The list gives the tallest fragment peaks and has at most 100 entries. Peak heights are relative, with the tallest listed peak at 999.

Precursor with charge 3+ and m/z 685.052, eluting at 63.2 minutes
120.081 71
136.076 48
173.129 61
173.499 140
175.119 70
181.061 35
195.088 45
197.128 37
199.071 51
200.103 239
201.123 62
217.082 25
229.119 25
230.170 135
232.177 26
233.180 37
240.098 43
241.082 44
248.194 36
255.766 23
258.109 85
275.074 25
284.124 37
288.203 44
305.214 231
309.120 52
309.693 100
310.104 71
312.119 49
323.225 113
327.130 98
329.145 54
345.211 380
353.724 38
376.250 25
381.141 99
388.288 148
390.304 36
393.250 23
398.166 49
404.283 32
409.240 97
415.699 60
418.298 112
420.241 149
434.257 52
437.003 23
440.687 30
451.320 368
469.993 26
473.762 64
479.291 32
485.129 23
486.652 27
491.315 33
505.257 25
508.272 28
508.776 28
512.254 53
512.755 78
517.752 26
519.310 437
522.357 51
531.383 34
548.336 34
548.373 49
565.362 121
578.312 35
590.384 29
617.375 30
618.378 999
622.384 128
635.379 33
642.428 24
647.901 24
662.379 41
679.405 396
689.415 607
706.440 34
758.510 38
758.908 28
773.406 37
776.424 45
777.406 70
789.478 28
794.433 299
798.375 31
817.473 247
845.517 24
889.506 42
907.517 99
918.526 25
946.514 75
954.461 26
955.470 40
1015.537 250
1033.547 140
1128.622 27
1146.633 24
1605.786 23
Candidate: [TMTpro]-DVVAQESLLDGGNK[TMTpro], probability 0.99
Mods: a TMTpro tag on the N-terminus and a TMTpro tag on K14
Molecular formula: C76[13C]14H151N19[15N]4O30
Explained intensity: 61%
Precursor neutral mass: 2052.134 Da
Residues the ladder does not order: none
Fragment ions: 173.129 is SL-28 internal; 199.071 is ES-18 internal; 200.103 is AQ internal; 201.123 is SL internal; 217.082 is ES internal; 229.119 is LD internal; 240.098 is QE-18 internal; 258.109 is QE internal; 305.214 is intact tag; 329.145 is AQE internal; 420.241 is b1; 451.320 is y1; 491.315 is a2; 519.310 is b2; 548.336 is y2-17; 565.362 is y2; 590.384 is a3; 618.378 is b3; 622.384 is y3; 662.379 is y4-17; 679.405 is y4; 689.415 is b4; 776.424 is y5-18; 777.406 is y5-17; 789.478 is a5; 794.433 is y5; 817.473 is b5; 889.506 is y6-18; 907.517 is y6; 918.526 is a6; 946.514 is b6; 1015.537 is b7-18; 1033.547 is b7; 1128.622 is b8-18; 1146.633 is b8

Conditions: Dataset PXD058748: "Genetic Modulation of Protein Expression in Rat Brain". Sample organism: Rattus norvegicus. Proteins were digested with trypsin. The instrument was Orbitrap Fusion, and the fragmentation method was HCD.